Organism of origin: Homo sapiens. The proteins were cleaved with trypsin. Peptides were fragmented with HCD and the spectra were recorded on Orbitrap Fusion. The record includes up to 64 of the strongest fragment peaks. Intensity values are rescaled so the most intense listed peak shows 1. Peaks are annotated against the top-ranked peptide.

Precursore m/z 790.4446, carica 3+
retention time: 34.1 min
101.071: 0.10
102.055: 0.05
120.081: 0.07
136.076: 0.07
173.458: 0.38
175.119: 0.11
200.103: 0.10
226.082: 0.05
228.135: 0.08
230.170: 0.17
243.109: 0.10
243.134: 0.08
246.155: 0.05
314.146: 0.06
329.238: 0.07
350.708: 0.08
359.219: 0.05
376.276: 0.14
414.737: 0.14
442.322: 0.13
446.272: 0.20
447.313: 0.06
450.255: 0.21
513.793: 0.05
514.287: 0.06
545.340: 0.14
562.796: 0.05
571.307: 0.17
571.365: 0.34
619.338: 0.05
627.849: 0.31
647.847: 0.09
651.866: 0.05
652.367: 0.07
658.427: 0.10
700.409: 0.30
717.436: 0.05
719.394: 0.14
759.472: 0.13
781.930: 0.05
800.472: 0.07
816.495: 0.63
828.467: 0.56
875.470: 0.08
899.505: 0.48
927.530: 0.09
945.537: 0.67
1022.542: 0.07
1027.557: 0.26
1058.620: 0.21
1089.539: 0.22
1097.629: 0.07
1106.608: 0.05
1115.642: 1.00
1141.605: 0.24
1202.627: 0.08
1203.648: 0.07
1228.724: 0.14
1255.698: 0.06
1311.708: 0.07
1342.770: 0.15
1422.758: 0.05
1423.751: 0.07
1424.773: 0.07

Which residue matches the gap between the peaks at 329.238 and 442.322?
Gap of 113.084 observed, consistent with residue mass 113.084 for leucine or isoleucine (L/I).

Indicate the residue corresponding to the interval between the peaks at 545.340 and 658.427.
Subtraction gives 113.087, which matches the residue mass of leucine or isoleucine (L/I) (113.084).

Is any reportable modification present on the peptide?
The answer is yes: a TMT 6/10/11-plex tag on the N-terminus.

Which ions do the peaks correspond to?
Q immonium (101.071) | E immonium (102.055) | y1 (175.119) | internal QA (200.103) | internal NL (228.135) | whole tag (230.170) | internal QN (243.109) | internal LE (243.134) | y2 (246.155) | internal AQN (314.146) | b1 (329.238) | b2 (442.322) | y4 (446.272) | y5 (545.340) | b3 (571.365) | y6 (658.427) | b4 (700.409) | y7 (759.472) | a5 (800.472) | y8 (816.495) | b5 (828.467) | b6 (899.505) | y9-18 (927.530) | y9 (945.537) | b7 (1027.557) | y10 (1058.620) | y11-18 (1097.629) | y11 (1115.642) | b8 (1141.605) | y12 (1228.724) | b10 (1311.708) | y13 (1342.770)

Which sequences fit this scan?
[TMT6plex]-VLEEQAQNLGLEGTLVSLAR, secure, 99%